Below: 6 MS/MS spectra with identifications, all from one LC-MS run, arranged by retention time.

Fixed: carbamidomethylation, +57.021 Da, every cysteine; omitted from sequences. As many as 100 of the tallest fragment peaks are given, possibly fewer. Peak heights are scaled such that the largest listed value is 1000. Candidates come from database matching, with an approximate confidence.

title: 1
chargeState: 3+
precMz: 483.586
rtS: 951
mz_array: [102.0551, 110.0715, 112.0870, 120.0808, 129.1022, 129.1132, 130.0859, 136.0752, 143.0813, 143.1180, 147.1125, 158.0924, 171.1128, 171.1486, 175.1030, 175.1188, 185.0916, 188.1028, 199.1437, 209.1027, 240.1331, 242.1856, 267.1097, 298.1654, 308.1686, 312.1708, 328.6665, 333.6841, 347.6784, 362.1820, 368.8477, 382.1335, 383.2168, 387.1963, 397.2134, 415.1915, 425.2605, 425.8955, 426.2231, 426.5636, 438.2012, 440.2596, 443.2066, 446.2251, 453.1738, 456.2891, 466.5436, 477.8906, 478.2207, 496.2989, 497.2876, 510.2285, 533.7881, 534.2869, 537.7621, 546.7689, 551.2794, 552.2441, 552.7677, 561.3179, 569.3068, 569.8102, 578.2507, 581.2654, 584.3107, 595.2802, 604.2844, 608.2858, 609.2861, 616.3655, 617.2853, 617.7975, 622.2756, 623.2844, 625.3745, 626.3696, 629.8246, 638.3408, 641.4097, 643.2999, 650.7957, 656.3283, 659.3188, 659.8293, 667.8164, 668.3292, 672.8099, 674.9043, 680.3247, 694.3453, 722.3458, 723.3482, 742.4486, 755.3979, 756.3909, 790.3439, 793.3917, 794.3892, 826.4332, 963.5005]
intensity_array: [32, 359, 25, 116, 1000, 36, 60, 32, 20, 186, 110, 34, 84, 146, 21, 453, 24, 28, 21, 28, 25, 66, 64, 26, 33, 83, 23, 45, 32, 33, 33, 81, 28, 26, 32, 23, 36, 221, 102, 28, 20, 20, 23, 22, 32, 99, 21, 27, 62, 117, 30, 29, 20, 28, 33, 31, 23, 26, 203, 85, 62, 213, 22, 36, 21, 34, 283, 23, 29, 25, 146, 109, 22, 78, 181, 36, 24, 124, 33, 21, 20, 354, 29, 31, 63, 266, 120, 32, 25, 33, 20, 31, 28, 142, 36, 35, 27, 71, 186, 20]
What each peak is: 175.1188 -> y1, 425.2605 -> y3, 496.2989 -> y4, 656.3283 -> y5, 328.6665 -> y5++, 755.3979 -> y6, 826.4332 -> y7, 963.5005 -> y8, 546.7689 -> y9++, 604.2844 -> y10++, 668.3292 -> y11++, 242.1856 -> b2, 694.3453 -> b6, 347.6784 -> b6++, 397.2134 -> b7++, 158.0924 -> y1-NH3, 537.7621 -> y9-H2O++, 595.2802 -> y10-H2O++, 659.3188 -> y11-H2O++, 308.1686 -> int HAV, 382.1335 -> int DEH, 453.1738 -> int DEHA, 510.2285 -> int KDEH, 102.0551 -> E immonium, 110.0715 -> H immonium, 112.0870 -> R-NH3 immonium, 129.1132 -> R immonium
Peptide call: LKDEHAVCALHR
Confidence: firm
Not ruled out: -

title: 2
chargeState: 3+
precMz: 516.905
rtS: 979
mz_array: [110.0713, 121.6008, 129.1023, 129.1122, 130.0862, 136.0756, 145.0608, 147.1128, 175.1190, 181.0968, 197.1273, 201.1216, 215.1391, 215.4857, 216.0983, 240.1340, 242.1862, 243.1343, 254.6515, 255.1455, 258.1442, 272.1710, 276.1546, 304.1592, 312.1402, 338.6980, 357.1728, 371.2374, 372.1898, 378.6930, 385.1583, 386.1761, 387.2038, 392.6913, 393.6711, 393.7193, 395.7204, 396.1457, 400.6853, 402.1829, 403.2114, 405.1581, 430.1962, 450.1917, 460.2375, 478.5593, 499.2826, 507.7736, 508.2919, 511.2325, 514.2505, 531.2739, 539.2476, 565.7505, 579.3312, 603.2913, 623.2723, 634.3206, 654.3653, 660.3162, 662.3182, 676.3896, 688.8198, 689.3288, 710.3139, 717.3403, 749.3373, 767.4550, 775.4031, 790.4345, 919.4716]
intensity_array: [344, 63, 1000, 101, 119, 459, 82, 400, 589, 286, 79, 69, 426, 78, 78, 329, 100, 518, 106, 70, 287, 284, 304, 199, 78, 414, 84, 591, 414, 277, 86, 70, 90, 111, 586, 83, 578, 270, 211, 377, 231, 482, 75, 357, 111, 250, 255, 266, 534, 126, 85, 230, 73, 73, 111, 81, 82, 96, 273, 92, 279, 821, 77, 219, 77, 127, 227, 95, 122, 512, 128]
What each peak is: 175.1190 -> y1, 272.1710 -> y2, 403.2114 -> y3, 531.2739 -> y4, 662.3182 -> y5, 749.3373 -> y6, 539.2476 -> y9++, 603.2913 -> y10++, 660.3162 -> y11++, 688.8198 -> y12++, 717.3403 -> y13++, 478.5593 -> y13+++, 400.6853 -> b8++, 255.1455 -> y2-NH3, 514.2505 -> y4-NH3, 145.0608 -> a2, 511.2325 -> precursor-NH3+++, 129.1122 -> R immonium
Peptide call: DGGNKRGDSMQMPR
Confidence: firm
Not ruled out: -

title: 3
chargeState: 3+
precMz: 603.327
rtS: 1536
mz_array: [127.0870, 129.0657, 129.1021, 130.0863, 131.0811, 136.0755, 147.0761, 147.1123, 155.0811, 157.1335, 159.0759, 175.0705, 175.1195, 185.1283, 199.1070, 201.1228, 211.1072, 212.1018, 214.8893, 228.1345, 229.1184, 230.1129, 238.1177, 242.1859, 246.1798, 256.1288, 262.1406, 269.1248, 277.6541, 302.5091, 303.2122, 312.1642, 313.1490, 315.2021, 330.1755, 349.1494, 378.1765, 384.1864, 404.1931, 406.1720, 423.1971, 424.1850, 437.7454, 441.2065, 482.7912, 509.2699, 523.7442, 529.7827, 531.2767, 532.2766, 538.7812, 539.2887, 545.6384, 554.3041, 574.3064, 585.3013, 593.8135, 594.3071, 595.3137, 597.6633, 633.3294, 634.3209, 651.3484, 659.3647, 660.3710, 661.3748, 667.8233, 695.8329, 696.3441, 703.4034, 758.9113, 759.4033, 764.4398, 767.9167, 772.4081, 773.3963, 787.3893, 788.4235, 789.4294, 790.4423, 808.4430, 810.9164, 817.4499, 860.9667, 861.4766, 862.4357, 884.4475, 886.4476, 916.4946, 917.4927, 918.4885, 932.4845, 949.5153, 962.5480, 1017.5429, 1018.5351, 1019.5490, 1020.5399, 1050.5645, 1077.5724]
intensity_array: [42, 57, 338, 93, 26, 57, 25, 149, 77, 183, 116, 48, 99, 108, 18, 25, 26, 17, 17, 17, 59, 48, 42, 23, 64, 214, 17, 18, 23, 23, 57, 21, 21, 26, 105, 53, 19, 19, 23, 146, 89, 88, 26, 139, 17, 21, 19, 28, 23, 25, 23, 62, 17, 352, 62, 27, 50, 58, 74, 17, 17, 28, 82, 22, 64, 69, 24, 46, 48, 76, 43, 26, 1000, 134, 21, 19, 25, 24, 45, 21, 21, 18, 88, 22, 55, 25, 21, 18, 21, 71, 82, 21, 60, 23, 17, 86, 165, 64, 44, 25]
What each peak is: 147.1123 -> y1, 246.1798 -> y2, 962.5480 -> y9, 1077.5724 -> y10, 539.2887 -> y10++, 767.9167 -> y14++, 817.4499 -> y15++, 860.9667 -> y16++, 175.0705 -> b2, 129.1021 -> y1-H2O, 130.0863 -> y1-NH3, 758.9113 -> y14-H2O++, 759.4033 -> y14-NH3++, 808.4430 -> y15-H2O++, 256.1288 -> b3-H2O, 147.0761 -> a2
Peptide call: SSVETVKDSATSKEIVK
Confidence: firm
Not ruled out: -
Likely interfering peptide: GPTGQPLPPANR/2 at m/z 602.83, with 155.0811 -> b2, 175.1195 -> y1, 313.1490 -> b4, 441.2065 -> b5, 554.3041 -> y5, 764.4398 -> y7, 949.5153 -> y9, 1050.5645 -> y10

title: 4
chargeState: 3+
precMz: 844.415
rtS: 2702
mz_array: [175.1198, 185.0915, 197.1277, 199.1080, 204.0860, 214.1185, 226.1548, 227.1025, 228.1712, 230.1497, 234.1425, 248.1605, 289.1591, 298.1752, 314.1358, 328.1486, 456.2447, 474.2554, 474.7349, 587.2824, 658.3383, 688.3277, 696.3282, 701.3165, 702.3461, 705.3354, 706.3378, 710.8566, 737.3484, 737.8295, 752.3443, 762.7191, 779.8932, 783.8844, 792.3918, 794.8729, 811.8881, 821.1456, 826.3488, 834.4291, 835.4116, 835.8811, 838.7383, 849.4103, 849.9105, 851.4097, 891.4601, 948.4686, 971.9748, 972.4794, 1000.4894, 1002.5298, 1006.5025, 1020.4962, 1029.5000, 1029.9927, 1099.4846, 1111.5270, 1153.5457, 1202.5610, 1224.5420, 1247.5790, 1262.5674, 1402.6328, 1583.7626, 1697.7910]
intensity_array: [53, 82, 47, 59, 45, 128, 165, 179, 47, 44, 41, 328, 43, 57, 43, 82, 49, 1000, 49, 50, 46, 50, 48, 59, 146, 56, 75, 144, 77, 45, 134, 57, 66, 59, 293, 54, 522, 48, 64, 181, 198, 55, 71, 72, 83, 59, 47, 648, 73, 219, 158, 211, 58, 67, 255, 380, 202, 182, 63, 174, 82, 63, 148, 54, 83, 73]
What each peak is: 248.1605 -> y2, 474.2554 -> y4, 752.3443 -> y6, 851.4097 -> y7, 948.4686 -> y8, 474.7349 -> y8++, 1111.5270 -> y9, 1402.6328 -> y11, 1697.7910 -> y14, 849.4103 -> y14++, 1153.5457 -> y19++, 226.1548 -> b2, 456.2447 -> b4, 706.3378 -> b6, 834.4291 -> b7, 710.8566 -> b12++, 1583.7626 -> b13, 792.3918 -> b13++, 971.9748 -> b16++, 1029.5000 -> b17++, 230.1497 -> y2-H2O, 1029.9927 -> y17-NH3++, 688.3277 -> b6-H2O, 702.3461 -> b12-NH3++, 783.8844 -> b13-NH3++, 1020.4962 -> b17-H2O++, 838.7383 -> precursor-NH3+++, 197.1277 -> int PV, 199.1080 -> int PT, 227.1025 -> int PE, 328.1486 -> int PET, 587.2824 -> int PPTYQ, 701.3165 -> int PVYDPE, 849.9105 -> y14++ M+1
Peptide call: KPETSYKPPTYQYPVYDPETK
Confidence: firm
Not ruled out: -

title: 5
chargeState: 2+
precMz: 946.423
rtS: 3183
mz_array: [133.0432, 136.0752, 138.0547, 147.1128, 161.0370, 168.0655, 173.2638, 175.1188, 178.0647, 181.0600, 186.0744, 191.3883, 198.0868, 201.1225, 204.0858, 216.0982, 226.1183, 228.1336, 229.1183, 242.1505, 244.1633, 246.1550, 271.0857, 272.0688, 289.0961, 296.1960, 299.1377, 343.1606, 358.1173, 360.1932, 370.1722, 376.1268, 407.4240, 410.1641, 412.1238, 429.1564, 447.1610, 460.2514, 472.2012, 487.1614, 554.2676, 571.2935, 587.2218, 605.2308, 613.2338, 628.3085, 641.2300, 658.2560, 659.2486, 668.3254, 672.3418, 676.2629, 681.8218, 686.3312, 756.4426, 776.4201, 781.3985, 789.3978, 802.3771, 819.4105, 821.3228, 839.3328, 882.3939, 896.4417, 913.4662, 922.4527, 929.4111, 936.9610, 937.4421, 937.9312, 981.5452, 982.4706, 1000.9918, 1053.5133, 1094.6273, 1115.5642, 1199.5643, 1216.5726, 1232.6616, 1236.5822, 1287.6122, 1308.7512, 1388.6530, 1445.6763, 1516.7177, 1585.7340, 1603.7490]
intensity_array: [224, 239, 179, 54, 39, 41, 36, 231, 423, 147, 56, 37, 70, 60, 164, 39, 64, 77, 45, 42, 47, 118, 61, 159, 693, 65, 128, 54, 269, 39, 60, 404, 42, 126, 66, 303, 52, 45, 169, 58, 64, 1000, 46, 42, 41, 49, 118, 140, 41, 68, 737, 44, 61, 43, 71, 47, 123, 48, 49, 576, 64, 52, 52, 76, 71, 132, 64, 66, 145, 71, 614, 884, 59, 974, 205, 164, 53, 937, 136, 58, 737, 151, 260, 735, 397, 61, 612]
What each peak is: 175.1188 -> y1, 246.1550 -> y2, 360.1932 -> y3, 571.2935 -> y5, 672.3418 -> y6, 819.4105 -> y7, 982.4706 -> y8, 1053.5133 -> y9, 1216.5726 -> y10, 1287.6122 -> y11, 1388.6530 -> y12, 1445.6763 -> y13, 1516.7177 -> y14, 1603.7490 -> y15, 802.3771 -> y15++, 289.0961 -> b2, 376.1268 -> b3, 447.1610 -> b4, 605.2308 -> b6, 676.2629 -> b7, 839.3328 -> b8, 554.2676 -> y5-NH3, 1585.7340 -> y15-H2O, 271.0857 -> b2-H2O, 272.0688 -> b2-NH3, 358.1173 -> b3-H2O, 429.1564 -> b4-H2O, 487.1614 -> b5-NH3, 587.2218 -> b6-H2O, 658.2560 -> b7-H2O, 659.2486 -> b7-NH3, 821.3228 -> b8-H2O, 133.0432 -> a1, 198.0868 -> int QS-H2O, 216.0982 -> int QS, 136.0752 -> Y immonium
Peptide call: CQSAGTAYAYFTPNNAR
Confidence: firm
Not ruled out: -

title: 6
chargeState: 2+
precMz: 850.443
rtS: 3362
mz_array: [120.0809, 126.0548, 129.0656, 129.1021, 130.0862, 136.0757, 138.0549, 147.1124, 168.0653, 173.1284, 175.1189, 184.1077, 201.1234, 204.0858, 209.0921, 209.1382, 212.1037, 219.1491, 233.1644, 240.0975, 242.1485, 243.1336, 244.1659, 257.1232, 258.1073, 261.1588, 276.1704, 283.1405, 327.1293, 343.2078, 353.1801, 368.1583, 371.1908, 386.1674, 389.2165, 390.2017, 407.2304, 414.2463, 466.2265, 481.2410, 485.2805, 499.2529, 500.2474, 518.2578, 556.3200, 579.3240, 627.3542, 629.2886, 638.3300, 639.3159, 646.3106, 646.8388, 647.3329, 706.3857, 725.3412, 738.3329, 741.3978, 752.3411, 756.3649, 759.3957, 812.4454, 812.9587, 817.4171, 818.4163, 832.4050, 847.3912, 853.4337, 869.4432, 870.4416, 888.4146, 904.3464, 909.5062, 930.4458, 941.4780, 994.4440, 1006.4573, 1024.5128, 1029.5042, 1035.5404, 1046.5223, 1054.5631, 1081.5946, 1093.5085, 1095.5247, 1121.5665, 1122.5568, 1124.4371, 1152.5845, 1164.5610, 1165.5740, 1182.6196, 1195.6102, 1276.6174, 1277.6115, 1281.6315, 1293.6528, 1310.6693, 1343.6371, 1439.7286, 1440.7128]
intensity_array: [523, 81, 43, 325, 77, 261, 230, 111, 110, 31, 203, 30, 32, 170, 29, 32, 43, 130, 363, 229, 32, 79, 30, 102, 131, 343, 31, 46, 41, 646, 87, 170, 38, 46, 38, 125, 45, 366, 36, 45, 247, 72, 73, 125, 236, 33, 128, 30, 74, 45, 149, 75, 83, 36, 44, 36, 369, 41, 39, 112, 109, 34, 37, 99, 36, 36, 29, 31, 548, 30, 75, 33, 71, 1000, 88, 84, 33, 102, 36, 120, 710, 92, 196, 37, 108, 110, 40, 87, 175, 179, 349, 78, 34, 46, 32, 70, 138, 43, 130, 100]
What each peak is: 175.1189 -> y1, 343.2078 -> y3, 414.2463 -> y4, 485.2805 -> y5, 556.3200 -> y6, 627.3542 -> y7, 741.3978 -> y8, 870.4416 -> y9, 941.4780 -> y10, 1054.5631 -> y11, 1182.6196 -> y12, 1310.6693 -> y13, 1439.7286 -> y14, 261.1588 -> b2, 390.2017 -> b3, 518.2578 -> b4, 646.3106 -> b5, 759.3957 -> b6, 1293.6528 -> y13-NH3, 646.8388 -> y13-H2O++, 647.3329 -> y13-NH3++, 500.2474 -> b4-H2O, 629.2886 -> b5-NH3, 233.1644 -> a2, 240.0975 -> int EQ-H2O, 242.1485 -> int QL, 243.1336 -> int LE, 257.1232 -> int QQ, 258.1073 -> int EQ, 353.1801 -> int LEQ-H2O, 368.1583 -> int EQQ-H2O, 371.1908 -> int LEQ, 386.1674 -> int EQQ, 499.2529 -> int LEQQ, 120.0809 -> F immonium
Peptide call: FLEQQLAENAAAAPAR
Confidence: firm
Not ruled out: -
Likely interfering peptide: HNEDGSYTYGFEGADGSFKIETK/3 at m/z 851.38, with 147.1124 -> y1, 904.3464 -> b8, 909.5062 -> y8, 1152.5845 -> y11, 1281.6315 -> y12

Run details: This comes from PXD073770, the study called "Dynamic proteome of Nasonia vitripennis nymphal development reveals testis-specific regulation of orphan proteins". Sample origin: Nasonia vitripennis. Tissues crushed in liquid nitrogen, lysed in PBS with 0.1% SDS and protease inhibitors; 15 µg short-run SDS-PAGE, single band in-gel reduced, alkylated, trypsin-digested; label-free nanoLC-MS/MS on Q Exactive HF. Protease used: trypsin. The mass spectrometer used for acquisition was Q Exactive HF.